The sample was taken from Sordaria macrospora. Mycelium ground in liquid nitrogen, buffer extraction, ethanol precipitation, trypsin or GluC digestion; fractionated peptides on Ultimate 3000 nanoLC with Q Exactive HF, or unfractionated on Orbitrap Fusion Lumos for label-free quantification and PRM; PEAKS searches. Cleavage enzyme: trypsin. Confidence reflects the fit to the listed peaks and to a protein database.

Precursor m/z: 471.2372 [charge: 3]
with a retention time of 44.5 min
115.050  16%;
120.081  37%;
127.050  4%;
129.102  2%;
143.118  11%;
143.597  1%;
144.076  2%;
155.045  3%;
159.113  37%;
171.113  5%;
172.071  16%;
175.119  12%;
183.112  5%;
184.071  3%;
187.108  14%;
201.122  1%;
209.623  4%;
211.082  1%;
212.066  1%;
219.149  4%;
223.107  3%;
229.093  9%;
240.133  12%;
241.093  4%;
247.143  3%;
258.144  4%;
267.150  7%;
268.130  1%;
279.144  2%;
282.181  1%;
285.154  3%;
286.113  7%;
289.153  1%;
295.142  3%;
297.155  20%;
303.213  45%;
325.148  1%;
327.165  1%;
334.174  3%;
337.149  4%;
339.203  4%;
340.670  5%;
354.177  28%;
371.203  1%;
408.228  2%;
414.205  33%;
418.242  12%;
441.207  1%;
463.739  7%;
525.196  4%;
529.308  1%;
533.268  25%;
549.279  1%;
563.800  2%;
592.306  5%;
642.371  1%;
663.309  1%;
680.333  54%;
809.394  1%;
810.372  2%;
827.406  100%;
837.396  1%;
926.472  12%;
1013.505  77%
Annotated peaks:
175.119	y1 +R
303.213	y2 +K
418.242	y3 +D
209.623	y3^2
533.268	y4 +D
680.333	y5 +F
340.670	y5^2
827.406	y6 +F
414.205	y6^2
926.472	y7 +V
463.739	y7^2
1013.505	y8 +S
563.800	y9^2 +I
592.306	y10^2 +G
115.050	b2 +GG
229.093	b3 +N
286.113	b4 +G
143.597	y2-17^2
663.309	y5-17
809.394	y6-18
810.372	y6-17
211.082	b3-18
212.066	b3-17
143.118	internal GI-28
144.076	internal GN-28
159.113	internal SV-28
171.113	internal GI
172.071	internal GN
183.112	internal IS-18
187.108	internal SV
201.122	internal IS
219.149	internal VF-28
240.133	internal GIS-18
247.143	internal VF
258.144	internal GIS
267.150	internal FF-28
285.154	internal NGI
295.142	internal FF
334.174	internal SVF
525.196	internal FFDD
120.081	imm(F)
Likeliest peptide: GGNGISVFFDDKR
Certainty: almost certain, 99%
PTMs: none
Chemical formula: C62H94N18O20
Theoretical neutral mass: 1410.6892 Da
Share of listed intensity explained: 87%
Cleavages seen: 11 of 12
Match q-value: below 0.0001
Protein: Nuclease S1 (SMACR_01596, A0A8S8ZWP7)
Position in protein: 153-165